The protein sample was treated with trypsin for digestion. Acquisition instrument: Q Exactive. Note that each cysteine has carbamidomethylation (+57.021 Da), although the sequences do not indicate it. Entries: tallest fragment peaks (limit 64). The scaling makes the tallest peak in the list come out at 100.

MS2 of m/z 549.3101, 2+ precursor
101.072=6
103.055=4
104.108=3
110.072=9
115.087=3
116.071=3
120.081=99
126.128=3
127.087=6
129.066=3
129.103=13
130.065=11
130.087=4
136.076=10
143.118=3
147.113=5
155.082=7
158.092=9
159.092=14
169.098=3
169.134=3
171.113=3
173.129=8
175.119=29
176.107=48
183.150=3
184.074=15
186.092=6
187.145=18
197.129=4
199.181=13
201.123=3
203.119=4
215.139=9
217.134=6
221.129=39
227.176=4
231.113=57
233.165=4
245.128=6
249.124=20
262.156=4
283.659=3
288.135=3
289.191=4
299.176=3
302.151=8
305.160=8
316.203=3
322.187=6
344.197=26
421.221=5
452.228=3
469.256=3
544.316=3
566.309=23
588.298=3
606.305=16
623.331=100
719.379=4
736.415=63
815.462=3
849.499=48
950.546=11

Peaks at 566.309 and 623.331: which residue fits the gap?
Between the peaks lies a gap of 57.022, matching glycine (G), for which the residue mass is 57.021.

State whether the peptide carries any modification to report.
None.

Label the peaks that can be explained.
623.331 (y5); 120.081 (imm F); 736.415 (y6); 231.113 (b2-H2O); 849.499 (y7); 221.129 (a2); 175.119 (y1); 344.197 (b3-H2O); 566.309 (y4); 249.124 (b2); 187.145 (internal-TL-CO); 606.305 (y5-NH3); 199.181 (internal-LL-CO); 950.546 (y8); 158.092 (y1-NH3); 215.139 (internal-TL); 305.160 (y2-NH3); 302.151 (internal-GPF); 155.082 (internal-GP); 245.128 (internal-PF); 217.134 (internal-PF-CO); 127.087 (internal-GP-CO); 322.187 (y2); 197.129 (internal-TL-H2O); 227.176 (internal-LL); 143.118 (internal-LG-CO); 171.113 (internal-LG); 283.659 (y4++); 452.228 (y3-NH3); 469.256 (y3)

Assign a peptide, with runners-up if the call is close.
FTLLGPFFR
Probability: 99%

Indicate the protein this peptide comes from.
Ubiquitin conjugation factor E4 (NCU03357, V5IN07), residues 356 to 364.